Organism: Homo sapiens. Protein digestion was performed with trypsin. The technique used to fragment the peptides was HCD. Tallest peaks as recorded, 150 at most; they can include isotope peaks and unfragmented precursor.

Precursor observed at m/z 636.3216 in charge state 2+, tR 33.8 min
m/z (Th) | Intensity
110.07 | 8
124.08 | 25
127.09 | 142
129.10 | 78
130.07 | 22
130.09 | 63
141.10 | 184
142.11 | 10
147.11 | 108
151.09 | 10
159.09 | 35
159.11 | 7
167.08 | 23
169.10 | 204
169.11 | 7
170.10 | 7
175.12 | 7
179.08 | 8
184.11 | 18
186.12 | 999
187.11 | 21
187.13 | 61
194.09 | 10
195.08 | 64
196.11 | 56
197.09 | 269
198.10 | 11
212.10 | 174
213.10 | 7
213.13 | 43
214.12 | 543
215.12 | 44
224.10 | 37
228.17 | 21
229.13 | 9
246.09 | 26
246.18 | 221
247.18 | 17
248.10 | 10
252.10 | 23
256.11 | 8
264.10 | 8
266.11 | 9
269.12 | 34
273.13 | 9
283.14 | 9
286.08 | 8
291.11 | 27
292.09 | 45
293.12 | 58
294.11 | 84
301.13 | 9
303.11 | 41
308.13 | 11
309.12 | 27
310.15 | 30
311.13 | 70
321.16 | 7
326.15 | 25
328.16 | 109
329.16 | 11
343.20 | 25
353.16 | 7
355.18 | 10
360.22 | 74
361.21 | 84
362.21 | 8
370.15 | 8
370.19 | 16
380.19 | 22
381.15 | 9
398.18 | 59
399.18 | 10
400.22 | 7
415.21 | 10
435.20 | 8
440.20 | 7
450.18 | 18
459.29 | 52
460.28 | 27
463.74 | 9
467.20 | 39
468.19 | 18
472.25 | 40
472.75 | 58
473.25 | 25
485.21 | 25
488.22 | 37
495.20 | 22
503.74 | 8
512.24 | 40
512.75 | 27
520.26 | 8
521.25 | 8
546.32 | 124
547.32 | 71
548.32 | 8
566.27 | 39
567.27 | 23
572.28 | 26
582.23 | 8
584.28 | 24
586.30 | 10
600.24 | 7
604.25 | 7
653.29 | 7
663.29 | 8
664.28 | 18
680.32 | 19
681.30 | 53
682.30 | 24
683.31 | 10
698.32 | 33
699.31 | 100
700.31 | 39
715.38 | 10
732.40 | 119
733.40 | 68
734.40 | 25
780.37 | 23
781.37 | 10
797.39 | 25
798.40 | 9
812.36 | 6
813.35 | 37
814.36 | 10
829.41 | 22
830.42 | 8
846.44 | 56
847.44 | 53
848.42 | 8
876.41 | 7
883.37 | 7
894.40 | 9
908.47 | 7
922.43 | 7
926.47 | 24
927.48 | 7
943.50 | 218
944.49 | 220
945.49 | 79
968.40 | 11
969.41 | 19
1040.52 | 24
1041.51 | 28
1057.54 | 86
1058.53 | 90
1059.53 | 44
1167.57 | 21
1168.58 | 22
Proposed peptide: NVNPN(+0.98)WSVNVK
Match confidence: 0.98
Modified residues: deamidation on N5
Chemical formula: C56H86N16O18
Cleavages seen: 9 of 10
Fragment matches: 129.10 (y1-H2O), 130.09 (y1-NH3), 147.11 (y1), 159.09 (immonium W), 159.11 (int SV-CO), 169.10 (int SV-H2O), 170.10 (int SV-H2O isotope), 184.11 (int NP-CO), 186.12 (a2), 187.11 (int SV), 187.13 (a2 isotope), 196.11 (b2-H2O), 197.09 (b2-NH3), 198.10 (b2-NH3 isotope), 212.10 (int NP), 213.10 (int NP isotope), 214.12 (b2), 215.12 (b2 isotope), 228.17 (y2-H2O), 246.18 (y2), 247.18 (y2 isotope), 310.15 (b3-H2O), 311.13 (b3-NH3), 328.16 (b3), 329.16 (b3 isotope), 343.20 (y3-NH3), 360.22 (y3), 400.22 (int SVNV), 415.21 (y7-H2O 2+), 459.29 (y4), 463.74 (y8-H2O 2+), 472.75 (y8 2+), 473.25 (y8 2+ isotope), 488.22 (int N(+0.98)WSV), 521.25 (y9-NH3 2+), 546.32 (y5), 699.31 (int PN(+0.98)WSVN), 700.31 (int PN(+0.98)WSVN isotope), 715.38 (y6-NH3), 732.40 (y6), 813.35 (b7), 814.36 (b7 isotope), 829.41 (y7-H2O), 830.42 (y7-H2O isotope), 847.44 (y7), 894.40 (b8-H2O), 926.47 (y8-H2O), 927.48 (y8-H2O isotope), 944.49 (y8), 945.49 (y8 isotope), 1040.52 (y9-H2O), 1041.51 (y9-H2O isotope), 1058.53 (y9), 1059.53 (y9 isotope)